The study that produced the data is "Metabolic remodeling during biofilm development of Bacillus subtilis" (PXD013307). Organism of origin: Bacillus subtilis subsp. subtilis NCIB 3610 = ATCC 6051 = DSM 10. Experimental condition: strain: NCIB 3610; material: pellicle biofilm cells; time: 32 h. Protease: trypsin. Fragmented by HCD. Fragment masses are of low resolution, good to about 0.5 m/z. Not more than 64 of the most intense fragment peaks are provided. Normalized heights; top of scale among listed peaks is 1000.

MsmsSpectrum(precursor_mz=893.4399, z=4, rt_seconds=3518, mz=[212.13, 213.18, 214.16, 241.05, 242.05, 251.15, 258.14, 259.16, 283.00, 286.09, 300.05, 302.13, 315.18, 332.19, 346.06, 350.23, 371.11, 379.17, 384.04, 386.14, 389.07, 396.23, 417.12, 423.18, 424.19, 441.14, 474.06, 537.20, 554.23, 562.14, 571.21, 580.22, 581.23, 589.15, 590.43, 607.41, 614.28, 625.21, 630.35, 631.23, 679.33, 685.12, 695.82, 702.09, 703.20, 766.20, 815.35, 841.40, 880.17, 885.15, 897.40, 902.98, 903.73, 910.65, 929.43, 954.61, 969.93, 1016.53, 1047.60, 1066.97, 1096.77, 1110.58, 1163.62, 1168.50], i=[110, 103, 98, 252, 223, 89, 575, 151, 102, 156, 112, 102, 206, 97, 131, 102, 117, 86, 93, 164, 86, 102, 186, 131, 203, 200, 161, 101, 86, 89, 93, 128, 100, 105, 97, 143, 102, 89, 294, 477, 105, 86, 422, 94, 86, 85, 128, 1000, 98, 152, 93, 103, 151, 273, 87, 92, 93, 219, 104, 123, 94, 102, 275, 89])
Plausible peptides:
* WVDDDAYWPGFSSLIHGDLHPPHILIDQNGR (prob. 0.90)
Mods: none
Elemental formula: C164H232N44O47
Monoisotopic mass: 3569.7117 Da
Precursor mass error: +5.3 ppm
Explained intensity: 31%
Protein: Uncharacterized protein YcbJ (ycbJ, P42242)
Position in protein: 187-217
Observed mass: 3569.730 Da
Residues the ladder does not order: W1-V2, A6-Y7, W8-S12, S13-H16, G17-I24, N29-R31
Fragment assignments: a2 258.14 | b2 286.09 | y3 346.06 | y4 474.06 | y5-H2O 571.21 | y5 589.15 | b5 631.23 | b6 or y6 702.09 | y7 815.35 | y15²⁺ 841.40 | y24³⁺ 902.98 | y19²⁺ 1066.97